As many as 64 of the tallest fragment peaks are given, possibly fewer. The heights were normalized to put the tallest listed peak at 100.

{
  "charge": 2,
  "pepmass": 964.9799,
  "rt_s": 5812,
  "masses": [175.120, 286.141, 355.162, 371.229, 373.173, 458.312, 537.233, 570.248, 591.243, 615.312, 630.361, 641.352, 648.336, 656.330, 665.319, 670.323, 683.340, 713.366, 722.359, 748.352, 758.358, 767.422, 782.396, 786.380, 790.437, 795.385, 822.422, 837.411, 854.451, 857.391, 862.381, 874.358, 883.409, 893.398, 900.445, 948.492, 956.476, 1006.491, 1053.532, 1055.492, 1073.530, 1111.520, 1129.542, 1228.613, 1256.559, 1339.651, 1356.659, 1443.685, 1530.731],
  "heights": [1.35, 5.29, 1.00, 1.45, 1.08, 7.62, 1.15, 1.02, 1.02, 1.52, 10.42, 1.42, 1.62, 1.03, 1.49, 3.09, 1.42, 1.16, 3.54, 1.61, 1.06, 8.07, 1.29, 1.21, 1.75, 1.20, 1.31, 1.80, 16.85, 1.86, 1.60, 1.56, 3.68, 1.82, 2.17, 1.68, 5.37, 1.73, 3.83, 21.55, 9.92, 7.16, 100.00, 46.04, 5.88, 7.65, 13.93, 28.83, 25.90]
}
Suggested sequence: LGDLSSQVGW[Dioxidation]SHGDLVAR (highly likely, 90%)
Modifications: dioxidation on W10
Calculated monoisotopic mass: 1927.9388 Da
Mass error: +3.3 ppm
Intensity explained: 85%
Cleavages seen: 11 of 17
From protein: 60s ribosomal protein L13a, putative (BN1205_085260, B9PT75)
Precursor neutral mass: 1927.945 Da
Interpreted peaks: 175.12 is y1, 458.31 is y4, 630.36 is y6, 767.42 is y7, 854.45 is y8, 1129.54 is y10, 1228.61 is y11, 1356.66 is y12, 1443.69 is y13, 722.36 is y13++, 1530.73 is y14, 822.42 is y15++, 286.14 is b3, 837.41 is y8-NH3, 1055.49 is y9-NH3, 1111.52 is y10-H2O, 1339.65 is y12-NH3, 670.32 is y12-NH3++, 683.34 is b7-H2O, 782.40 is b8-H2O, 956.48 is prec-NH3++, 373.17 is int(GDLS)

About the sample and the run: The study's record names Homo sapiens and Toxoplasma gondii RH. Sample details: strain: RH AP2XII-1 mAID / AP2XI-2 mAID; material: infected human foreskin fibroblast cells; genotype: AP2XII-1 and AP2XI-2 conditional double knockdown (auxin-inducible degron); treatment: indole-3-acetic acid (AP2 depletion); time: 48 h; medium: DMEM with 10% fetal bovine serum. The proteins had been digested by trypsin. The data come from Q Exactive HF.